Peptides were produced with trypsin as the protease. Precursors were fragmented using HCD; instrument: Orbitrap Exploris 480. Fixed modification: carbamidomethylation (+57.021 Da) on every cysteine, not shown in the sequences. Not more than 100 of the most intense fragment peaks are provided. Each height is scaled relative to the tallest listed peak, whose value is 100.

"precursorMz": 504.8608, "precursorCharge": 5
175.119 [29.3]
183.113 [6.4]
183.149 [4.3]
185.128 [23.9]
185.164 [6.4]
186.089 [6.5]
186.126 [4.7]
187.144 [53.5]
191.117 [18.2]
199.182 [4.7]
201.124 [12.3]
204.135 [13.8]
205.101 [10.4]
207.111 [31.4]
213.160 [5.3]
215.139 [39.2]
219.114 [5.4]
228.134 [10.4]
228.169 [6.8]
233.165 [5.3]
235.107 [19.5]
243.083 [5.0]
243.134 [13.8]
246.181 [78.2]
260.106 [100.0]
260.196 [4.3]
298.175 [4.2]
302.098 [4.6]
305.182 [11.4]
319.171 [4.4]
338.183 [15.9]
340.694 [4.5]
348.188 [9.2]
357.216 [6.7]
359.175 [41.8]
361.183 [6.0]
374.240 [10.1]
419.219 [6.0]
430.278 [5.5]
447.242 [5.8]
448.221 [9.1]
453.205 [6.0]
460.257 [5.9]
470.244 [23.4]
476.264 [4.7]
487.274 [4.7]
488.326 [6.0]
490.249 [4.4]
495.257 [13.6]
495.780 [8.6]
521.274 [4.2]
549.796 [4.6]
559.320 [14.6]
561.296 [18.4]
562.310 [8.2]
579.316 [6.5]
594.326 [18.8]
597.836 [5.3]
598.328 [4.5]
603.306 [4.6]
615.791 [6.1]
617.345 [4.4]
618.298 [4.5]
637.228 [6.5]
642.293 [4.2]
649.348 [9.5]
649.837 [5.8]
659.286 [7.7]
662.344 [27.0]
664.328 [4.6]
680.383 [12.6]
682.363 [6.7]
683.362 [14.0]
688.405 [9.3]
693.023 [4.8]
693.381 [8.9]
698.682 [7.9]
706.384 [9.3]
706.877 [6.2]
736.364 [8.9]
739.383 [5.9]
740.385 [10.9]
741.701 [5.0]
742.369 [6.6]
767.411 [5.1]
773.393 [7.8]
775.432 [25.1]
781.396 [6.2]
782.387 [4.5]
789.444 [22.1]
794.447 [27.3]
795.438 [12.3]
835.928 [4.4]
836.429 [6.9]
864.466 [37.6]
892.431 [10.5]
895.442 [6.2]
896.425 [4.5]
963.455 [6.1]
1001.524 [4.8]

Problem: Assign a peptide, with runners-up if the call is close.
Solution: ALLEGQTHCVLEAPHPSPLSAHR
Match confidence: confident
Alternatives: none

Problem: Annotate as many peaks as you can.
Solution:
175.119	y1
470.244	y4
680.383	y6
340.694	y6++
767.411	y7
864.466	y8
1001.524	y9
549.796	y10++
649.837	y12++
706.384	y13++
835.928	y15++
603.306	y16+++
698.682	y19+++
741.701	y20+++
185.128	b2
895.442	y16-H2O++
594.326	b6-H2O
836.429	y15++ 13C

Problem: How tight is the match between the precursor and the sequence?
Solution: Calc. m/z 504.8613, error -1.1 ppm.